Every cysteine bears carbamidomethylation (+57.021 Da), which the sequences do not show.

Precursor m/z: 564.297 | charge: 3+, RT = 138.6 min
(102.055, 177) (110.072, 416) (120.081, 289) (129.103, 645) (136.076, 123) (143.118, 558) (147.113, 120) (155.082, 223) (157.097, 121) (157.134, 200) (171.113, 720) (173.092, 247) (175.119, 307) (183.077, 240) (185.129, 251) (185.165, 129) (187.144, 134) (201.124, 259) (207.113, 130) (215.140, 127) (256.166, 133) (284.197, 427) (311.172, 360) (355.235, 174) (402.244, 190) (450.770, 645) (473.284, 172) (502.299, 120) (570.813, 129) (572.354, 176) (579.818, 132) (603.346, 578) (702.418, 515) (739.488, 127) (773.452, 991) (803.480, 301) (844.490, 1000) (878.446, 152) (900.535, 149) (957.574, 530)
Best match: EAGVETLIHISHLNAS
Certainty: 60%
Not ruled out: another sequence or form (40%)
Marked peaks:
603.346: y11++
110.072: immonium H
173.092: a2
183.077: b2-H2O
102.055: a1
878.446: y8

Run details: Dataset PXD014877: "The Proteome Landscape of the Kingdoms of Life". Sample conditions: organism: Gallus gallus; fraction: high-pH fraction 7. The proteins underwent trypsin digestion. MS instrument: Q Exactive | fragmentation: HCD.